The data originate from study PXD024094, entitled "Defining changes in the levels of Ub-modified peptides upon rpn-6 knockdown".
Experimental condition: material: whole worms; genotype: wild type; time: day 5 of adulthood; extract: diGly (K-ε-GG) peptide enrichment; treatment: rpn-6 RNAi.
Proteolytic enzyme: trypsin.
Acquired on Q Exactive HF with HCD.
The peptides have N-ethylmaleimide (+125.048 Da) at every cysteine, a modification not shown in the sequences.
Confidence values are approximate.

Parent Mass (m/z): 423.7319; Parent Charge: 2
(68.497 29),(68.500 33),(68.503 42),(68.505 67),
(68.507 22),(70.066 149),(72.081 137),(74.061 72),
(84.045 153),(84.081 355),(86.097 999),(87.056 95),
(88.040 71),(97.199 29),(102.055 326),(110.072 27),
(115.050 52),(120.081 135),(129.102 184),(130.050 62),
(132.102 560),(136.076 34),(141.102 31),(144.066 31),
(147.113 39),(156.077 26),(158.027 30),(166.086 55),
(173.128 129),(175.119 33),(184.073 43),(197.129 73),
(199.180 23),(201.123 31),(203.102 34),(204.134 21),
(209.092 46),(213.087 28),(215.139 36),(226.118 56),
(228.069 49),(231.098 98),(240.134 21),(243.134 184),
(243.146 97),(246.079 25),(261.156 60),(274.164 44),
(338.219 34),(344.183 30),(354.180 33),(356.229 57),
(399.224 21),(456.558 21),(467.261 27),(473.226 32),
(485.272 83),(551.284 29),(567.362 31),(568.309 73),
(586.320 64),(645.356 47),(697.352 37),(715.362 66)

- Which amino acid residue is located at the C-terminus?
  Leucine or isoleucine, written L/I.

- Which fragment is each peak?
  y1 +L 132.102, b2 +NK 243.146, b3 +L 356.229, b4 +E 485.272, b5 +T 586.320, b6 +E 715.362, y2-H2O 243.134, y3-H2O 344.183, y4-H2O 473.226, b2-NH3 226.118, b3-H2O 338.219, b4-H2O 467.261, b5-H2O 568.309, b6-H2O 697.352, a1 87.056, ET-CO internal 203.102, ET-H2O internal 213.087, ET internal 231.098, immonium T 74.061, immonium E-H2O 84.045, immonium K-NH3 84.081, immonium L/I 86.097, immonium E 102.055

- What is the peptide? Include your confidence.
  NKLETEL
Confidence: fairly confident

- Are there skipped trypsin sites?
  1 missed, following K2.

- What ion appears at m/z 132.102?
  For m/z 132.102, the assignment is y1: the last residue (L), charge 1+.

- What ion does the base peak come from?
  Assignment for m/z 86.097: immonium L/I, i.e. the immonium ion of leucine or isoleucine.